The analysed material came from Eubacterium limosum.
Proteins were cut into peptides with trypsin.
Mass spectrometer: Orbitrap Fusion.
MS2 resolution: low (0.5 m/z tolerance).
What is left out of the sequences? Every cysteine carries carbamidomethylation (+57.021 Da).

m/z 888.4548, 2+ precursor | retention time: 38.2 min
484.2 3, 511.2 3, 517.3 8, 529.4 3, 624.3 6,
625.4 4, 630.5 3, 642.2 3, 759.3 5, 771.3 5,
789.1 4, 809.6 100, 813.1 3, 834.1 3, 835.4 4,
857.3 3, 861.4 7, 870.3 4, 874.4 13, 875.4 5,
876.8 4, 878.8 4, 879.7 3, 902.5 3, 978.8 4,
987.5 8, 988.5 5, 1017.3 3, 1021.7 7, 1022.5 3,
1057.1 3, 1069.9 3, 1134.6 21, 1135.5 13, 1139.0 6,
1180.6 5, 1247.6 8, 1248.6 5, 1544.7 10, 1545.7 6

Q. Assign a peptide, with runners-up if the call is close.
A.
1. SAPCIIFIDEIDAVGR, 99%

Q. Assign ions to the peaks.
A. b5-H2O 511.2, y5 517.3, b6 642.2, y7 759.3, b7-H2O 771.3, y14++ 809.6, y8-NH3 857.3, y8 874.4, y8 isotope 875.4, b8 902.5, y9 987.5, y9 isotope 988.5, y10 1134.6, y10 isotope 1135.5, y11 1247.6, y11 isotope 1248.6, b14 1544.7, b14 isotope 1545.7

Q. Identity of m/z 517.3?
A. m/z 517.3 is assigned as y5, that is, the last 5 residues (DAVGR), charge 1+.

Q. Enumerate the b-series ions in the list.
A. b6, b8 and b14.